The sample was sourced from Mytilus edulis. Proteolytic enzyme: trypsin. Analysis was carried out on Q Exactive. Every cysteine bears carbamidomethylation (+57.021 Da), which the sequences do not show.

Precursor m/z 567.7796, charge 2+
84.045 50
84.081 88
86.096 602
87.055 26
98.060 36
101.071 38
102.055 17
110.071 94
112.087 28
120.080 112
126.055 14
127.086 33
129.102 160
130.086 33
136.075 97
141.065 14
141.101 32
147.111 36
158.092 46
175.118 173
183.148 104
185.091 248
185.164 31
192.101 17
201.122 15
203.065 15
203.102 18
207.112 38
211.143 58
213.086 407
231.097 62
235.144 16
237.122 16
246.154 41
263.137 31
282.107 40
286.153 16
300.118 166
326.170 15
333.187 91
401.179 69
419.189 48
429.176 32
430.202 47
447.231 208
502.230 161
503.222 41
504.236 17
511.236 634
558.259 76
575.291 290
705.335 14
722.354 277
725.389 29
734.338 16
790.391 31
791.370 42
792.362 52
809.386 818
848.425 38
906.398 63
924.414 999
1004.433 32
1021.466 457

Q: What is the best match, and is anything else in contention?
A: IPDSFQNSAR
How sure: 99%

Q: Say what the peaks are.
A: {"y1 +R": 175.12, "y2 +A": 246.15, "y3 +S": 333.19, "y4 +N": 447.23, "y5 +Q": 575.29, "y6 +F": 722.35, "y7 +S": 809.39, "y8 +D": 924.41, "y9 +P": 1021.47, "y9(2+)": 511.24, "b2 +IP": 211.14, "b3 +D": 326.17, "y1-NH3": 158.09, "y4-NH3": 430.20, "y5-NH3": 558.26, "y6-NH3": 705.34, "y7-H2O": 791.37, "y7-NH3": 792.36, "y8-H2O": 906.40, "y9-NH3": 1004.43, "y9-H2O(2+)": 502.23, "a2": 183.15, "internal PD-CO": 185.09, "internal DS": 203.07, "internal PD": 213.09, "internal PDS-H2O": 282.11, "internal PDS": 300.12, "internal QNSA": 401.18, "imm Q-NH3": 84.05, "imm L/I": 86.10, "imm N": 87.06, "imm Q": 101.07, "imm R-NH3": 112.09, "imm F": 120.08}